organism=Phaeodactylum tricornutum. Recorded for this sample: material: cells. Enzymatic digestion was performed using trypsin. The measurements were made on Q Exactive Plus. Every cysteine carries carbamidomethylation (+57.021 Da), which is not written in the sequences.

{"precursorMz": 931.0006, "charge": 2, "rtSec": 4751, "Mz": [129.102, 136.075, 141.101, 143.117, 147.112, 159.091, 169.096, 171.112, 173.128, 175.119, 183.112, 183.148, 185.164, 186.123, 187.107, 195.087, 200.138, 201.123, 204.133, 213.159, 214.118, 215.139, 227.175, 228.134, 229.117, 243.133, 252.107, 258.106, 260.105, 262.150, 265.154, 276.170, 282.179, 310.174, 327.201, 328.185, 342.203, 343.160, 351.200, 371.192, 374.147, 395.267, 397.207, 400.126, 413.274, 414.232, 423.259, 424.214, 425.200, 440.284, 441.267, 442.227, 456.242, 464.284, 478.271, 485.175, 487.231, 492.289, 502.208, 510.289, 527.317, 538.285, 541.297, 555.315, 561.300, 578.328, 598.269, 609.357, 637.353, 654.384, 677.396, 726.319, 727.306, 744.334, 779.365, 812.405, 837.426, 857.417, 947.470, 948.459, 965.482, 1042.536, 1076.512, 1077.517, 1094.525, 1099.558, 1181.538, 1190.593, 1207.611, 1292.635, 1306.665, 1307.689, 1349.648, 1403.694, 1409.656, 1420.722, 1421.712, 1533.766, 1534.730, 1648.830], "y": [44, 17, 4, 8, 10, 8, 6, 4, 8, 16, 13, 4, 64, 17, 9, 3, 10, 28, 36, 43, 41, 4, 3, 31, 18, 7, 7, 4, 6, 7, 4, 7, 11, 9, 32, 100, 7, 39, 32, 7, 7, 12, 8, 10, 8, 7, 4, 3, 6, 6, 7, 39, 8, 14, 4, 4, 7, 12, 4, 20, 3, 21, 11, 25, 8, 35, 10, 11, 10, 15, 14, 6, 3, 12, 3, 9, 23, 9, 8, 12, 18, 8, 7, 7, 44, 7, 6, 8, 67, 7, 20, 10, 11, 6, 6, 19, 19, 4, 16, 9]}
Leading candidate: unknown
Neutral mass: 1859.987 Da